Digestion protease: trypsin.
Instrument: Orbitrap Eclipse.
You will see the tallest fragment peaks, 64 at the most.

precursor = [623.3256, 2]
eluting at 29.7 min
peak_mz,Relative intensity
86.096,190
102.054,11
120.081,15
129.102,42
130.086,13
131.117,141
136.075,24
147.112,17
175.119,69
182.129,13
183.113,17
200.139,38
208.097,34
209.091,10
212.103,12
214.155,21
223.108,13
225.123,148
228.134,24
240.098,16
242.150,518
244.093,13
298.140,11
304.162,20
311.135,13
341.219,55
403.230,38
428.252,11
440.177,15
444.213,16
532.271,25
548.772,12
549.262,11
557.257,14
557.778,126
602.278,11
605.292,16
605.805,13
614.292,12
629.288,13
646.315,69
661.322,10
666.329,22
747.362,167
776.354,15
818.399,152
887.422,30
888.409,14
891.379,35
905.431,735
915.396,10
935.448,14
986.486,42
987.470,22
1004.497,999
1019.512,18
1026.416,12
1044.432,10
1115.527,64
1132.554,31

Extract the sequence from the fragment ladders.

Taking the precursor at m/z 623.3256 with its charge of 2+, we get a neutral mass of 1244.637 Da.

Take water plus a proton (19.018) as the start and read the y series from the C-terminus:
y1 175.119: +156.101 = R
y2 304.162: +129.043 = E
y3 403.230: +99.068 = V
y4 532.271: +129.041 = E
y5 646.315: +114.044 = N
y6 747.362: +101.047 = T
y7 818.399: +71.037 = A
y8 905.431: +87.032 = S
y9 1004.497: +99.066 = V
y10 1132.554: +128.057 = Q
From the last y ion to the whole peptide (MH+): 113.09 = L/I

Reading the b ions from the N-terminus, with a proton (1.007) as the start:
b2 242.150: +241.143 = possibly L/I + Q (order not shown)
b3 341.219: +99.069 = V
b4 428.252: +87.033 = S

Matched to IQVSATNEVER, 1244.636 Da calc. Caveat: nothing in these steps tells L from I.

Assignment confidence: near certain, 99%
Matched peaks: 86.096: immonium L/I | 102.054: immonium E | 175.119: y(1)+ | 200.139: internal QV-CO | 214.155: a(2)+ | 225.123: b(2)-NH3+ | 228.134: internal QV | 242.150: b(2)+ | 244.093: internal NE | 304.162: y(2)+ | 341.219: b(3)+ | 403.230: y(3)+ | 428.252: b(4)+ | 444.213: y(8)-H2O++ | 532.271: y(4)+ | 557.778: y(10)-H2O++ | 629.288: y(5)-NH3+ | 646.315: y(5)+ | 747.362: y(6)+ | 818.399: y(7)+ | 887.422: y(8)-H2O+ | 888.409: y(8)-NH3+ | 905.431: y(8)+ | 986.486: y(9)-H2O+ | 987.470: y(9)-NH3+ | 1004.497: y(9)+ | 1115.527: y(10)-NH3+ | 1132.554: y(10)+